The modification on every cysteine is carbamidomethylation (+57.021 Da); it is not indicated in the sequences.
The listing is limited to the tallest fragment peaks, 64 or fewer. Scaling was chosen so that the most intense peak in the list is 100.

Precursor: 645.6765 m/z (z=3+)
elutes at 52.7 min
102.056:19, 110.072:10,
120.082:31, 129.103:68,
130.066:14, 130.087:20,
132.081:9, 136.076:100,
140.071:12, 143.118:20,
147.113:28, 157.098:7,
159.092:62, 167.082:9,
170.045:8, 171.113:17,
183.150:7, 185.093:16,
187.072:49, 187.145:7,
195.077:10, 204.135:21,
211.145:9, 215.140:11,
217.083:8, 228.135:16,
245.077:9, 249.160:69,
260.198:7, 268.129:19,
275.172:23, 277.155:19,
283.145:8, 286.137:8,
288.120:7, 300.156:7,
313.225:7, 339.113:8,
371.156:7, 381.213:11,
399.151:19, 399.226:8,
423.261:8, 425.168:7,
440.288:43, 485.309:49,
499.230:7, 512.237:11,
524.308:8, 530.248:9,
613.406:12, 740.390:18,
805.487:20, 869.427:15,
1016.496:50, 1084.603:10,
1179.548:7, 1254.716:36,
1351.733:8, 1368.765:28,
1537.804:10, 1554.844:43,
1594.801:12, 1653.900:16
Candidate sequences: {"IGGITDELDEHLTTPPVK": 0.90}
Chemical formula: C85H139N21O30
Calculated monoisotopic mass: 1933.9997 Da
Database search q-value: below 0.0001
Measured neutral mass: 1934.008 Da
Fragment matches: y1 (147.113); y4 (440.288); y14 (1594.801); b2 (171.113); b3 (228.135); y1-H2O (129.103); y1-NH3 (130.087); y4-NH3 (423.261); y5-NH3 (524.308); a2 (143.118); immonium E (102.056); immonium H (110.072)
Another precursor seems to contribute: ETGELPSTLVWNGLDNNKKPLAGK [z=4] - y2 (204.135); y3 (275.172); b3 (288.120); y5 (485.309); b5 (530.248); y6 (613.406); y12 (1254.716); y13 (1368.765); y14 (1554.844)

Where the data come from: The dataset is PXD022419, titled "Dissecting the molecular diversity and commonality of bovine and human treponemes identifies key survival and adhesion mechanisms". Experimental condition: material: cell pellet. Digest: trypsin. Instrument | Q Exactive.